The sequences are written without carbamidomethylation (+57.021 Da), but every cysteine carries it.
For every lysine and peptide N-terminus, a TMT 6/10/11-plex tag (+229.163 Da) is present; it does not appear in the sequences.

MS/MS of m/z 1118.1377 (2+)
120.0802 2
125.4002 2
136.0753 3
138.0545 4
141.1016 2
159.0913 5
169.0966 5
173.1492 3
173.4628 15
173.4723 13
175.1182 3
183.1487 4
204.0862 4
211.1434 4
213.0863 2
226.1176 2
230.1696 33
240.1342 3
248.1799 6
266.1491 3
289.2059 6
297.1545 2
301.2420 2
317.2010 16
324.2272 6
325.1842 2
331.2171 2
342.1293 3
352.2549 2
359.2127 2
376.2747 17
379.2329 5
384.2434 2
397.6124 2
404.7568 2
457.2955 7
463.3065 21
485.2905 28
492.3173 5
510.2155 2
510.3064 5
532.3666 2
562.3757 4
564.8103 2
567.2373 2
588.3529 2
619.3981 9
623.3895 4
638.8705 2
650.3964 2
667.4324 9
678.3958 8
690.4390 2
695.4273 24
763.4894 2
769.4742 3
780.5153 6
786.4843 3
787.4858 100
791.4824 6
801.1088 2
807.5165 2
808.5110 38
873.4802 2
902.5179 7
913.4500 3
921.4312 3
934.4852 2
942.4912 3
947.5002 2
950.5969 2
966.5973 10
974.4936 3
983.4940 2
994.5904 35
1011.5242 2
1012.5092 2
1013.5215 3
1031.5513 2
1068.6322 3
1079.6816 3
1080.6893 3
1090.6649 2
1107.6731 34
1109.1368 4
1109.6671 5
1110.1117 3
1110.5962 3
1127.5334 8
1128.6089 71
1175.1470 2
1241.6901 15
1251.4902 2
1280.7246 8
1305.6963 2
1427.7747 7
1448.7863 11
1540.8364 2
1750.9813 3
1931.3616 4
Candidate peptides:
#1 SPAPLLWIPEDPAGVSK | 99%
Chemical formula: C99[13C]8H169N21[15N]2O28
Monoisotopic mass: 2234.2717 Da
Backbone bonds with an ion: 14 of 16
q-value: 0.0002
Taxon: Chaetomium thermophilum
Order taken from the database: P2-A3, P4-L5
Assignments: 141.10 is PA-CO internal | 159.09 is W immonium | 169.10 is PA internal | 183.15 is PL-CO internal | 211.14 is PL internal | 213.09 is DP internal | 226.12 is PAG internal | 230.17 is whole tag | 266.15 is PAP internal | 289.21 is a1 | 317.20 is b1 | 324.23 is PLL internal | 325.18 is PAGV internal | 342.13 is PED internal | 376.27 is y1 | 379.23 is PAPL internal | 457.30 is a3 | 463.31 is y2 | 485.29 is b3 | 492.32 is PAPLL internal | 510.22 is PEDPA internal | 510.31 is PLLW internal | 562.38 is y3 | 564.81 is y9++ | 567.24 is PEDPAG internal | 619.40 is y4 | 623.39 is PLLWI internal | 667.43 is a5 | 678.40 is PAPLLW internal | 690.44 is y5 | 695.43 is b5 | 769.47 is y6-H2O | 780.52 is a6 | 787.49 is y6 | 808.51 is b6 | 902.52 is y7 | 966.60 is a7 | 994.59 is b7 | 1031.55 is y8 | 1079.68 is a8 | 1080.69 is a8 iso1 | 1107.67 is b8 | 1109.14 is precursor-H2O++ | 1110.60 is y9-H2O | 1128.61 is y9 | 1241.69 is y10 | 1427.77 is y11 | 1448.79 is b11 | 1750.98 is y14

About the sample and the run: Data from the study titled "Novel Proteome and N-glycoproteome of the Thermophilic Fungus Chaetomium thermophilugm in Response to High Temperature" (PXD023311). Sample species: Thermochaetoides thermophila. Recorded for this sample: strain: CGMCC 3.17990; material: mycelium; medium: CCM medium; time: 3 days growth; temperature: 30, 50 and 55 °C mixed in one TMT set; fraction: 9. Protease: trypsin. Mass spectrometer Q Exactive Plus, fragmentation HCD.